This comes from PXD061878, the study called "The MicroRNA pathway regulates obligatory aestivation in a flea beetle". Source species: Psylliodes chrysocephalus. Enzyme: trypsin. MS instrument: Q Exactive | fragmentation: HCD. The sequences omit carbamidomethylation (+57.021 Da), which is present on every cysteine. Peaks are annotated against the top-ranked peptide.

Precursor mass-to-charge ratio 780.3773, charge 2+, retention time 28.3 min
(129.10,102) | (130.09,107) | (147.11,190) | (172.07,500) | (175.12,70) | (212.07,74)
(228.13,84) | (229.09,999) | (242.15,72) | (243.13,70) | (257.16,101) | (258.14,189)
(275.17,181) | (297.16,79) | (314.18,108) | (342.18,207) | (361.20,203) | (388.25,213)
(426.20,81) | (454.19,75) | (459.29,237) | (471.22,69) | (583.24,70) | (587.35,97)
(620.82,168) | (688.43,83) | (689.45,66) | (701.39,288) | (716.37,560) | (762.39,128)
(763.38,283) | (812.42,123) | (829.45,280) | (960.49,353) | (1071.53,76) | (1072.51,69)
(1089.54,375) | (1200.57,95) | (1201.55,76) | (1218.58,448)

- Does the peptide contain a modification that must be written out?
  Negative.

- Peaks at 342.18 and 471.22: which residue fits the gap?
  Peak-to-peak difference 129.04; matches glutamate (E), residue mass 129.04.

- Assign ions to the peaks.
  b3 (229.09) | b2 (172.07) | y10 (1218.58) | y9 (1089.54) | y8 (960.49) | y6 (701.39) | y7 (829.45) | y4 (459.29) | y3 (388.25) | b4 (342.18) | y1 (147.11) | y2-NH3 (258.14) | y2 (275.17) | y7-NH3 (812.42) | a4 (314.18) | y1-NH3 (130.09) | y1-H2O (129.10) | y2-H2O (257.16) | y5 (587.35) | y10-H2O (1200.57) | int. GGL (228.13) | y10-NH3 (1201.55) | y9-H2O (1071.53) | b5-NH3 (454.19) | b3-NH3 (212.07) | int. LQ (242.15) | b6-NH3 (583.24) | int. LE (243.13) | y9-NH3 (1072.51) | b5 (471.22)

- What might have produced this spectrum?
  NGGLEEMQNQALQK
How sure: 0.99

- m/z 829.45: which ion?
  At m/z 829.45: y7, corresponding to the last 7 residues (QNQALQK), charge 1+.

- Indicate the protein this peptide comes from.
  phosphoserine transaminase (PSYICH_LOCUS8318, A0A9P0G9T0), residues 259 to 272.

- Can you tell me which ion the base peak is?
  The ion b3 accounts for m/z 229.09: the first 3 residues (NGG), charge 1+.

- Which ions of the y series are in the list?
  y1, y2, y3, y4, y5, y6, y7, y8, y9 and y10.